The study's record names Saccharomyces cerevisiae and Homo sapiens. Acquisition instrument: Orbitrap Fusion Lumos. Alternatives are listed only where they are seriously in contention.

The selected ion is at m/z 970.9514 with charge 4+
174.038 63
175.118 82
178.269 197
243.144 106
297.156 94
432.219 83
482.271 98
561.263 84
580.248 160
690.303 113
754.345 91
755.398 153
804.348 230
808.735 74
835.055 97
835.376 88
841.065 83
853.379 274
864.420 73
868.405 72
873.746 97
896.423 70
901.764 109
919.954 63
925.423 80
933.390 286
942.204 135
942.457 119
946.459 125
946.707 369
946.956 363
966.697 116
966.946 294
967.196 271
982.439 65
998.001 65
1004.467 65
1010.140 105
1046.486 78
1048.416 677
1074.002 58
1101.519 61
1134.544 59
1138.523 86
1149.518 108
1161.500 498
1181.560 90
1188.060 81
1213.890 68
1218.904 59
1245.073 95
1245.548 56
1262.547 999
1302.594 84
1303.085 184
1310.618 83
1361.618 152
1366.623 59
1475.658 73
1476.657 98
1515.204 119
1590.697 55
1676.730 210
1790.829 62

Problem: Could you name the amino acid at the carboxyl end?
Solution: Residue: arginine (R).

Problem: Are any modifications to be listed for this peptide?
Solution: Modified: yes (phosphorylation on S3).

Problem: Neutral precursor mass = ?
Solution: Multiplying (m/z − 1.00728) by 4 gives a neutral mass of 3879.776 Da.

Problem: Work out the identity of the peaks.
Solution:
  175.118 y1+ +R
  432.219 y3+ +QE
  561.263 y4+ +E
  690.303 y5+ +E
  804.348 y6+ +N
  933.390 y7+ +E
  1048.416 y8+ +D
  1161.500 y9+ +L
  1262.547 y10+ +T
  1361.618 y11+ +V
  1475.658 y12+ +N
  1676.730 y14+ +SN
  1245.073 y21++
  1302.594 y22++ +D
  1366.623 y23++ +K
  1010.140 y26+++ +PAQ
  243.144 b2+ +KN
  580.248 b5+ +S(ph)AV
  853.379 b8+ +TTA
  1149.518 b11+ +PAQ
  754.345 b14++ +KDD
  868.405 b16++ +VE
  925.423 b17++ +N
  982.439 b18++ +N
  1046.486 b19++ +K
  873.746 b24+++
  482.271 b5-H3PO4+
  755.398 b8-H3PO4+
  835.376 b8-H2O+
  946.459 precursor-H3PO4++++
  966.697 precursor-NH3++++
  297.156 internal PAQ
  946.707 precursor-H3PO4++++ isotope
  946.956 precursor-H3PO4++++ 2nd isotope
  966.946 precursor-NH3++++ isotope
  967.196 precursor-NH3++++ 2nd isotope
  1303.085 y22++ isotope
  1476.657 y12+ isotope

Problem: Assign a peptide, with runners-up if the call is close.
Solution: KNS(ph)AVTTAPAQKDDVENNKISNNVTLDENEEQER (0.95)

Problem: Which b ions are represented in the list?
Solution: b2, b5, b8, b11, b14, b16, b17, b18, b19 and b24.

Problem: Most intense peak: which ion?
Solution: m/z 1262.547 is assigned as y10+, that is, the last 10 residues (TLDENEEQER), charge 1+.

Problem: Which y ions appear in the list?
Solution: y1, y3, y4, y5, y6, y7, y8, y9, y10, y11, y12, y14, y21, y22, y23 and y26.